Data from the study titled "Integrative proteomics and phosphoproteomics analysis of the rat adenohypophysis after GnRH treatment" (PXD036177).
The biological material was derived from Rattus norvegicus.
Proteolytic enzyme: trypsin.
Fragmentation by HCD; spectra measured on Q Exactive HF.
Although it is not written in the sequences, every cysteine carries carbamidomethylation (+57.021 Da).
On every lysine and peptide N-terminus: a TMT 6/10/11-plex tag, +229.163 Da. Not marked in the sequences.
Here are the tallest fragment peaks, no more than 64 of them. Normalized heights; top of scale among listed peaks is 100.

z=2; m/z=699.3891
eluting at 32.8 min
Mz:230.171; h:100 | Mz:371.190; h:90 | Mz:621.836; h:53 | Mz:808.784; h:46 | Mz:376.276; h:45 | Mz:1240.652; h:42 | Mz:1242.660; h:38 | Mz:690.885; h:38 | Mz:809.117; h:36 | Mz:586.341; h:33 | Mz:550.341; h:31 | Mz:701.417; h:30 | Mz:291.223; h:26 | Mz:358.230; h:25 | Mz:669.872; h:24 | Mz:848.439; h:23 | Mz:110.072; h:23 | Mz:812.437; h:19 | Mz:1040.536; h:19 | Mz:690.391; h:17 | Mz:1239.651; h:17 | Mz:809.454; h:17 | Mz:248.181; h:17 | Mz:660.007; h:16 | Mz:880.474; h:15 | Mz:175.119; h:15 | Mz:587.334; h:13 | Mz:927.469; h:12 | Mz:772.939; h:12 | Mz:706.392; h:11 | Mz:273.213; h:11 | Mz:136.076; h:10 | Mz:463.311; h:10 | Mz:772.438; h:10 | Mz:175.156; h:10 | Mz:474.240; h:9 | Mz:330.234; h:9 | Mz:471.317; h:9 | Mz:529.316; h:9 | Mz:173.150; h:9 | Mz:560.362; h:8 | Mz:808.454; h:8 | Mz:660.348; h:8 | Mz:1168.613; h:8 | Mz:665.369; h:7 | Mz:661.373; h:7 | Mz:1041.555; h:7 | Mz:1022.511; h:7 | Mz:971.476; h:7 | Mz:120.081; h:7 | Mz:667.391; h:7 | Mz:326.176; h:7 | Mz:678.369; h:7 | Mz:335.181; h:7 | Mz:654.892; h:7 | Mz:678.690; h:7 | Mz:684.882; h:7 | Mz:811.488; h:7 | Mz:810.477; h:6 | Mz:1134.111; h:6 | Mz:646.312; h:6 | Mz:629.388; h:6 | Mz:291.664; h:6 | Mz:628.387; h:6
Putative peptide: QLDFN[Deamidated]SSK
P(correct): 99%
Formula: C56[13C]8H102N12[15N]2O20; Mass error: +2.3 ppm; Bonds covered: 7 of 7; Observed mass: 1396.764 Da
Annotation: 120.081 (imm(F)), 230.171 (intact tag), 330.234 (a1), 358.230 (b1), 376.276 (y1), 463.311 (y2), 471.317 (b2), 550.341 (y3), 586.341 (b3), 665.369 (y4), 690.391 (prec-H2O++), 812.437 (y5), 848.439 (b5), 927.469 (y6), 1022.511 (b7)